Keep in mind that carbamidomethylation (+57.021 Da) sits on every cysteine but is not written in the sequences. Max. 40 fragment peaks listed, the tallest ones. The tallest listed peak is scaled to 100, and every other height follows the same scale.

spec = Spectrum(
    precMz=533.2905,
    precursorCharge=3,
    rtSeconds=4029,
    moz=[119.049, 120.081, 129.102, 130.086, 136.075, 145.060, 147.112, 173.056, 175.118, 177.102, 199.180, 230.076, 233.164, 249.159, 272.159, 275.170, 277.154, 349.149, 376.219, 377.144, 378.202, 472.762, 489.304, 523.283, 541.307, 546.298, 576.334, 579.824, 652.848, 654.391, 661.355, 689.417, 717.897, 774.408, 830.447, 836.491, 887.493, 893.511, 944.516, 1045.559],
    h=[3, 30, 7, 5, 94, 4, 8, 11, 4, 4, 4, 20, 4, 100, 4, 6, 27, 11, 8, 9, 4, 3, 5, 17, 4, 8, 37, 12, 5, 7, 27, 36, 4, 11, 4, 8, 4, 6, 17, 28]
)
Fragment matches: y(1) +K 147.112; y(4) +RNE 546.298; y(6) +LD 774.408; y(7) +L 887.493; y(8) +G 944.516; y(8) 2+ 472.762; y(9) +T 1045.559; y(9) 2+ 523.283; y(10) 2+ +L 579.824; y(11) 2+ +Y 661.355; y(12) 2+ +I 717.897; b(2) +YI 277.154; y(1)-H2O 129.102; y(1)-NH3 130.086; b(11)-H2O 2+ 652.848; a(2) 249.159; internal LTG 272.159; internal YLT 378.202; immonium Y 136.075
Rank 1: YIYLTGLLDRNEK, probability 0.99
Mods: none; Error: -0.9 ppm; Intensity explained: 63%; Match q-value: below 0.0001; Precursor neutral mass: 1596.850 Da; Order taken from the database: L8-D9, R10-E12

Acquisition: Sample species: Nasonia vitripennis. Cleaved with trypsin. Measurements were performed with Q Exactive HF as the instrument.